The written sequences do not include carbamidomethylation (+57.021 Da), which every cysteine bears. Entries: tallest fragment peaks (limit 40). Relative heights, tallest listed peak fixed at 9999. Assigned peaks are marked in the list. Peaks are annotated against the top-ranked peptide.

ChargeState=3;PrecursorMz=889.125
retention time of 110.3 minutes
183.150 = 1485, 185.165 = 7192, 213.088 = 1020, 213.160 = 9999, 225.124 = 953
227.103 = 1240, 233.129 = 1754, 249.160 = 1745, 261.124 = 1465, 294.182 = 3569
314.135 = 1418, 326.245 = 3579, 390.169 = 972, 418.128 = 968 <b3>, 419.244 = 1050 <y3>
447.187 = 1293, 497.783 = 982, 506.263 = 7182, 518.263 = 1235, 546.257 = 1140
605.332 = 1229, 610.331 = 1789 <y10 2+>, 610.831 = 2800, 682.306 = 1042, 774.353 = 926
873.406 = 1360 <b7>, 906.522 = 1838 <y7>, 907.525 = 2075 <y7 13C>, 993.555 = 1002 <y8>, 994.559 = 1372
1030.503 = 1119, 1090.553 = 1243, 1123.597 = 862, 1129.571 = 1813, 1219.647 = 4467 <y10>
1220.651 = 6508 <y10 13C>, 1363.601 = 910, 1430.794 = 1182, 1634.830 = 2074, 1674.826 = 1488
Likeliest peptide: [Acetyl]-MEDLKDVYLSPLPESPYVKPFR (0.90)
Modified residues: acetylation on the N-terminus
Chemical formula: C124H189N27O36S
Explained intensity: 24%
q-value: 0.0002
Species: Bombyx mori
Precursor neutral mass: 2664.353 Da
Order not fixed by the main ion series: M1-D3, L4-V7, Y8-L12, P13-E14, P16-K19, P20-R22

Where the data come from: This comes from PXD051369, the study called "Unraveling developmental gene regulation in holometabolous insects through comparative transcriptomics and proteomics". Species: Bombyx mori. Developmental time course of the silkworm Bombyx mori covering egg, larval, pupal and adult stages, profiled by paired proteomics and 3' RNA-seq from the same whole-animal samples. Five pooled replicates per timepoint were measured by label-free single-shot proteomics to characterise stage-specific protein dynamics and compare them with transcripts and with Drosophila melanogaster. Recorded for this sample: material: whole animal; time: pupa, day 3 post-pupation; stage: pupa. Proteolysis: trypsin. Recorded with HCD fragmentation (instrument: Orbitrap Exploris 480).